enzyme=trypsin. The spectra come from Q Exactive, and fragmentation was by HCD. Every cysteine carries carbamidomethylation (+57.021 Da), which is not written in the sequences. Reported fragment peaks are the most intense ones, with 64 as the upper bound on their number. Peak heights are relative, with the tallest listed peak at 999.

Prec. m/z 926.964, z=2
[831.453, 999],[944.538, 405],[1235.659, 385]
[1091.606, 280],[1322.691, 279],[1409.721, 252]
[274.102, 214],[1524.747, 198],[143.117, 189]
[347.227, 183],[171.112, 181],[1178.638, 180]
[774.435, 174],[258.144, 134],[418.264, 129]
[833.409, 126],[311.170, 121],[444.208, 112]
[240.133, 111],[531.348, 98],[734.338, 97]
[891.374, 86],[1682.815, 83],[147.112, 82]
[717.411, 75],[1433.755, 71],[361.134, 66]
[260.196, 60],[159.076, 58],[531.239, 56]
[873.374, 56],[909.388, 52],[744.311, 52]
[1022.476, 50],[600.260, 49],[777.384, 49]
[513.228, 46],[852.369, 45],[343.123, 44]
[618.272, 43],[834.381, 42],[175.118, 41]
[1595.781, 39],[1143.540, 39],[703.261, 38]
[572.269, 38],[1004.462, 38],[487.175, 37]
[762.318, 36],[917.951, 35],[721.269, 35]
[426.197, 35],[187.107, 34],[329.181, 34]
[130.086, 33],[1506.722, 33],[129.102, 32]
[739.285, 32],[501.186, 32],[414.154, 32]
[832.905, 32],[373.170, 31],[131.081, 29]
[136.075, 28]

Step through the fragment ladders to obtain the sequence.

The uncharged mass of the precursor at m/z 926.964 (2+) is 1851.913 Da.

y series, reading in from the C-terminus, initial value water plus a proton (19.018):
y1 147.112: +128.094 = K
y2 260.196: +113.084 = L/I
y3 347.227: +87.031 = S
y4 418.264: +71.037 = A
y5 531.348: +113.084 = L/I
y(n) 717.411: +186.063 = a gap that may be W, or A + D, or E + G (this step gives no order)
y(n) 774.435: +57.024 = G
y(n) 831.453: +57.018 = G
y(n) 944.538: +113.085 = L/I
y(n) 1091.606: +147.068 = F
y(n) 1178.638: +87.032 = S
y(n) 1235.659: +57.021 = G
y(n) 1322.691: +87.032 = S
y(n) 1409.721: +87.030 = S
y(n) 1524.747: +115.026 = D
y(n) 1595.781: +71.034 = A
y(n) 1682.815: +87.034 = S
MH+ - last y ion: 170.11 = a gap that may be A + V, or G + L/I (this step gives no order)

Here is the b series, read from the N-terminus and starting from a proton (1.007):
b2 171.112: +170.105 = a gap that may be A + V, or G + L/I (this step gives no order)
b3 258.144: +87.032 = S
b4 329.181: +71.037 = A
b5 444.208: +115.027 = D
b6 531.239: +87.031 = S
b7 618.272: +87.033 = S
b9 762.318: +144.046 = a gap that may be G + S (this step gives no order)
b10 909.388: +147.070 = F
b11 1022.476: +113.088 = L/I

Reading, N- to C-terminus: (170.105 Da)SADSSGSFLGG(186.063 Da)LASLK (unresolved stretches are given as masses). L = Leu or Ile.

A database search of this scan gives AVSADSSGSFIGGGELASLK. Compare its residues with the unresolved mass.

- AV: calculated 170.106, observed 170.105
- GE: calculated 186.064, observed 186.063
Its calculated mass is 1851.921 Da, and the precursor gives 1851.913.

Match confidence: firm, 99%
Fragment ions:
147.112,y1
260.196,y2
347.227,y3
418.264,y4
531.348,y5
717.411,y7
774.435,y8
831.453,y9
944.538,y10
1091.606,y11
1178.638,y12
1235.659,y13
1322.691,y14
1409.721,y15
1524.747,y16
1595.781,y17
1682.815,y18
171.112,b2
258.144,b3
329.181,b4
444.208,b5
531.239,b6
618.272,b7
762.318,b9
909.388,b10
1022.476,b11
129.102,y1-H2O
130.086,y1-NH3
832.905,y18-H2O(2+)
240.133,b3-H2O
311.170,b4-H2O
426.197,b5-H2O
513.228,b6-H2O
600.260,b7-H2O
744.311,b9-H2O
891.374,b10-H2O
1004.462,b11-H2O
143.117,a2
917.951,precursor-H2O(2+)
131.081,int. SA-CO
159.076,int. SA
187.107,int. VS
274.102,int. SAD
361.134,int. SADS
373.170,int. VSAD